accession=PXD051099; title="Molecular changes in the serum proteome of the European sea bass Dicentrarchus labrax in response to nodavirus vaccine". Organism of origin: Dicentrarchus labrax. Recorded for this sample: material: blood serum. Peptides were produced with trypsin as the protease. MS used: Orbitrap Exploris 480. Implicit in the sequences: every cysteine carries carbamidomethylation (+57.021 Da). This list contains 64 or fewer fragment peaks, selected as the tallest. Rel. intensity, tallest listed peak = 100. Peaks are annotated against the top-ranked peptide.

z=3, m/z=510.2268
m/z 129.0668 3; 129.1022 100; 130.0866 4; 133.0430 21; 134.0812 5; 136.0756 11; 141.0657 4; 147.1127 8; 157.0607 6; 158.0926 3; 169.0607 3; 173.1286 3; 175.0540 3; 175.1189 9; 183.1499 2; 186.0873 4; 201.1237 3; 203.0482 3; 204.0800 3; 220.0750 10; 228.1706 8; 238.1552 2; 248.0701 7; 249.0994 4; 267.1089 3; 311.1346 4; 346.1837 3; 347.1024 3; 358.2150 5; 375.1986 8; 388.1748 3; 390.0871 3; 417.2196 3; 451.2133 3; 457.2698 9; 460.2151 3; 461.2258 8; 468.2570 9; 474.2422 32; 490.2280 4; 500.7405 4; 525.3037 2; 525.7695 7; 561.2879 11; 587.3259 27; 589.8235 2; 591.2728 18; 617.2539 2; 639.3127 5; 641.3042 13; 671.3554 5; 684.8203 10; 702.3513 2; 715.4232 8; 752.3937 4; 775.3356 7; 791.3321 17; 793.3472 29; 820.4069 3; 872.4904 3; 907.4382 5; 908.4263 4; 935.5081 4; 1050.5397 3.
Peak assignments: y1 +R 175.12; y3 +NG 346.18; y4 +A 417.22; y5 +G 474.24; y6 +L 587.33; y7 +K 715.42; y7(2+) 358.22; y9 +GY 935.51; y9(2+) 468.26; y10 +D 1050.54; y10(2+) 525.77; y11(2+) +A 561.29; y12(2+) +C 641.30; y13(2+) +S 684.82; b2 +CS 248.07; y1-NH3 158.09; b3-H2O 390.09; a1 133.04; a2 220.08; internal-CAD 347.10; Y immonium 136.08
Best candidate: CSCADGYKLGANGR - firm
Mods: only the fixed ones
Formula: C60H97N21O22S2
Bond coverage: 11 of 13
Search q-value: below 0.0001
Residues the ladder does not order: G6-Y7, N12-G13